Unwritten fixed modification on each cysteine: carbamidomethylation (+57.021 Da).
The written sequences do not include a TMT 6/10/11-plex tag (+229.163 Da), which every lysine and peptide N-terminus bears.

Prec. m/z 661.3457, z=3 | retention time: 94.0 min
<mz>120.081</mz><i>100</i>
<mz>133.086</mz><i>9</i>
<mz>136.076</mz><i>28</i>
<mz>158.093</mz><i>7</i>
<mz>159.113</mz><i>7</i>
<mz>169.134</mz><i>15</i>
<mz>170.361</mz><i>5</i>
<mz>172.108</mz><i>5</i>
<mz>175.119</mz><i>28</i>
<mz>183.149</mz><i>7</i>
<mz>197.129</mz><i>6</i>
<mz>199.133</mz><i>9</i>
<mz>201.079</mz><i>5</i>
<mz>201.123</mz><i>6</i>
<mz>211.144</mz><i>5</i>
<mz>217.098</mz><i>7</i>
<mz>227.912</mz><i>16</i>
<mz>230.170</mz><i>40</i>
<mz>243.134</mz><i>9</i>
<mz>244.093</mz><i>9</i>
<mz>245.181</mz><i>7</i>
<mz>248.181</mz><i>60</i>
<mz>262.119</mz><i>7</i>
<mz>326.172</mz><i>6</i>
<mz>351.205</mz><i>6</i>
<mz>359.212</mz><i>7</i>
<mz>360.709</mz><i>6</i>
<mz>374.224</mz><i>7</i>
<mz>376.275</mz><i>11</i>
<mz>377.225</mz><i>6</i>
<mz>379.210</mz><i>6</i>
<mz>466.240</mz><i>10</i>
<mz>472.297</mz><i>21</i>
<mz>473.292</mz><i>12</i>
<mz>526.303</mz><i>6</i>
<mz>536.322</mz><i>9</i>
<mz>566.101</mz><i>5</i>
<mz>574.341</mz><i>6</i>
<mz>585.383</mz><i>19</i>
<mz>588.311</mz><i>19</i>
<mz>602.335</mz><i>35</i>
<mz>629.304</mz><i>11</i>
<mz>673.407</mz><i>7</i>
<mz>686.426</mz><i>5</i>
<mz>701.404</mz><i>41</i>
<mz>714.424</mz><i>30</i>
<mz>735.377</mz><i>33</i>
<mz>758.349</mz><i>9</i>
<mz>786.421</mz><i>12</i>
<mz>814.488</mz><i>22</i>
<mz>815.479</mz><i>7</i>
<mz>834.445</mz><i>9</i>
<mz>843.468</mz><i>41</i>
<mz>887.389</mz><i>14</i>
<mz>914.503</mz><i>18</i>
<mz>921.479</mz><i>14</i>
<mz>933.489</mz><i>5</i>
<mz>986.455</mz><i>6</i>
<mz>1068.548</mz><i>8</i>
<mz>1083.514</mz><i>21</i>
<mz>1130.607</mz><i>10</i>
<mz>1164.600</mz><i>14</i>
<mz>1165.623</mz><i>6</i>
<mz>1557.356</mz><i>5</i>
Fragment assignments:
imm(F)	120.081
b5	843.468
tag ion	230.170
y6	735.377
b4	714.424
y1	175.119
b2	472.297
y5	588.311
b3	585.383
b6	914.503
y8	921.479
y7	834.445
y9	1068.548
b1	359.212
y1-NH3	158.093
a4	686.426
Candidate peptides:
1) ELLEEAFSVFGQVER, good, 90%
Mass error: -10.4 ppm; Cleavages seen: 11 of 14; Species: Homo sapiens; Observed mass: 1981.015 Da; Termini: one end was not made by the enzyme; Order taken from the database: G11-E14

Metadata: Source organism: Homo sapiens. Sample details: strain: HEK293; material: cell lysate; treatment: anti-myc co-immunoprecipitation (PMP22 bait); extract: anti-myc immunoprecipitate; method: TMT 6-plex, MudPIT LC-MS/MS. Proteins were digested with trypsin. Method used for fragmentation: HCD.